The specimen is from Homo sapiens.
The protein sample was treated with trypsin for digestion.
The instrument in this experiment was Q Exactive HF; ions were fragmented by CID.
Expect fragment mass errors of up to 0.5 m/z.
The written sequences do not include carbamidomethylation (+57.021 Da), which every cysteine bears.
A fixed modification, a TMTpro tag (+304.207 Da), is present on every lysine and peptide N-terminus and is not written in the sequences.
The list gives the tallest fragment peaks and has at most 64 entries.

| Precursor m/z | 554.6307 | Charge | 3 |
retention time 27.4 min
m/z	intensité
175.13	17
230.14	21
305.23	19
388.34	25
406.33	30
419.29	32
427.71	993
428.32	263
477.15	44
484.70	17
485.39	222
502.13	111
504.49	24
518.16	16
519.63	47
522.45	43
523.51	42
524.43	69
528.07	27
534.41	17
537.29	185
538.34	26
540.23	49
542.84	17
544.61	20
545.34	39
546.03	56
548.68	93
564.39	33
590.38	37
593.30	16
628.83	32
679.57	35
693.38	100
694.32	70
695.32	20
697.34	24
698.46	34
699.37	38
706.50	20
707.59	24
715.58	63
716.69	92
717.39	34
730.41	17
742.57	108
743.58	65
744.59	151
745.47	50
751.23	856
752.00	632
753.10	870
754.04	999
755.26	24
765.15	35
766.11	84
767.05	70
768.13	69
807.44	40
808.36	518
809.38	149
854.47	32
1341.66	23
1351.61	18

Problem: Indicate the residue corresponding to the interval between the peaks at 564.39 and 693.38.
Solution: They sit 128.99 apart, and that matches glutamate (E) (residue mass 129.04).

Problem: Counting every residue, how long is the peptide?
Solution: Number of residues: 9.

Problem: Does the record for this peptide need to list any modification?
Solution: No, none.

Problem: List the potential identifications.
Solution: TASEDSCKR (prob. 0.99)

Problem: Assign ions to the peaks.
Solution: y4++ 427.71; b5 808.36; y5++ 485.39; b8++ 744.59; b5 iso1 809.38; b4 693.38; prec-H2O+++ 548.68; b2 477.15; y2-NH3 590.38; b3 564.39; y4 854.47; y8++ 628.83; b1 406.33; y1 175.13

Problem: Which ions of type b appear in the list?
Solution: b1, b2, b3, b4, b5 and b8.

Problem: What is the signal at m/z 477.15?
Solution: The ion at m/z 477.15 is b2, corresponding to the first 2 residues (TA), charge 1+.